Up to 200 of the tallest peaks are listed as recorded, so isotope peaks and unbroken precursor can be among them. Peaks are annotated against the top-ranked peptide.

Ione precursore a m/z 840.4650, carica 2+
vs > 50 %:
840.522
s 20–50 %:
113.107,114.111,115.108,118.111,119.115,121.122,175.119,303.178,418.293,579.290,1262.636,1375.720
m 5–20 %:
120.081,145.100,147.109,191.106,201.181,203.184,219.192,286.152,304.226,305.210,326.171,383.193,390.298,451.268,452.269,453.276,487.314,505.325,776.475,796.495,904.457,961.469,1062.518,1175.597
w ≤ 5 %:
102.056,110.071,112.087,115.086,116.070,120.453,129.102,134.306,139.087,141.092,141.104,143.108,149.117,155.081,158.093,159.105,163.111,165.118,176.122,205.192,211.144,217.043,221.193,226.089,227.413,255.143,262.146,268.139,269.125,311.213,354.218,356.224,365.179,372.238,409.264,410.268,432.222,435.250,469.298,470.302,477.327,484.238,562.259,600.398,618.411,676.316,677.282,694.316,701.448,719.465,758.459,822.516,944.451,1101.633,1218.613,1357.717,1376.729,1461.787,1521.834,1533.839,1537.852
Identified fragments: 102.056 [imm(E)], 112.087 [imm(R-NH3)], 113.107 [reporter ion], 114.111 [reporter ion], 115.108 [reporter ion], 118.111 [reporter ion], 119.115 [reporter ion], 121.122 [reporter ion], 155.081 [int(GP)], 158.093 [y_1-NH3], 175.119 [y_1], 176.122 [y_1 M+1], 211.144 [int(PL)], 286.152 [y_2-NH3], 303.178 [y_2], 305.210 [tag ion], 326.171 [int(PLD)], 383.193 [int(GPLD)], 390.298 [a_1], 418.293 [b_1], 432.222 [y_3], 477.327 [a_2], 487.314 [b_2-H2O], 505.325 [b_2], 562.259 [y_4-NH3], 579.290 [y_4], 600.398 [b_3-H2O], 618.411 [b_3], 676.316 [y_5-H2O], 677.282 [y_5-NH3], 694.316 [y_5], 701.448 [b_4-H2O], 719.465 [b_4], 758.459 [b_5-H2O], 776.475 [b_5], 904.457 [y_7], 944.451 [y_8-NH3], 961.469 [y_8], 1062.518 [y_9], 1101.633 [b_8], 1175.597 [y_10], 1262.636 [y_11]
Assignment: [+304.2054]-LSLTGPLDFEQR
Estimated confidence: 0.99
Calculated monoisotopic mass: 1678.9197 Da | Precursor mass error: -2.5 ppm | Backbone bonds with an ion: 10 of 11 | Residues whose order the peaks leave open: P6-L7

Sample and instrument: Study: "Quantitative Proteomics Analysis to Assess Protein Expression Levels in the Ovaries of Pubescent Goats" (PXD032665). Sample organism: Capra hircus. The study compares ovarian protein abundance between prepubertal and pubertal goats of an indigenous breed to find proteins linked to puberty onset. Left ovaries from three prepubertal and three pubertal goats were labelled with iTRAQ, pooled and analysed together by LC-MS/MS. Recorded for this sample: strain: Anhui white goat; material: ovary; itraq mix: prepubertal and pubertal ovaries. Digested with trypsin. Recorded on Q Exactive HF.